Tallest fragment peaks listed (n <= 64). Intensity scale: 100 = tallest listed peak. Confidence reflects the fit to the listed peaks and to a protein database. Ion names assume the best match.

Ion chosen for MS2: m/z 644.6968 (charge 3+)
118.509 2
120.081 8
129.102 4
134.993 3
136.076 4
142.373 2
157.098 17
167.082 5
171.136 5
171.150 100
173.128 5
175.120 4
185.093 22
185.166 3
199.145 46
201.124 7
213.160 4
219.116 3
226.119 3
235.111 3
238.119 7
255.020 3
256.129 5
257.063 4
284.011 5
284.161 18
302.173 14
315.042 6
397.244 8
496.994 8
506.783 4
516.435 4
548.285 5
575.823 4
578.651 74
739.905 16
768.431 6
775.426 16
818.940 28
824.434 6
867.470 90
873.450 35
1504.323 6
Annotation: 175.120 -> y1 | 548.285 -> y5 | 575.823 -> y10^2 | 739.905 -> y13^2 | 775.426 -> y14^2 | 818.940 -> y15^2 | 867.470 -> y16^2 | 578.651 -> y16^3 | 199.145 -> b2 | 171.150 -> a2 | 157.098 -> int PS-28 | 167.082 -> int PS-18 | 173.128 -> int LS-28 | 185.093 -> int PS | 201.124 -> int LS | 238.119 -> int PSA-18 | 256.129 -> int PSA | 284.161 -> int VPS | 120.081 -> immonium F
Sequence: VVPSASQLFVRLSSTGQR (prob. 90%)
Share of listed intensity explained: 77%
Bond coverage: 7 of 17
Protein: SH3KBP1-binding protein 1 (SHKBP1, Q8TBC3)
Location: 513-530
Organism: Homo sapiens

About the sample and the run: Source organism: Homo sapiens. Peptides were produced with trypsin as the protease. The technique used to fragment the peptides was HCD.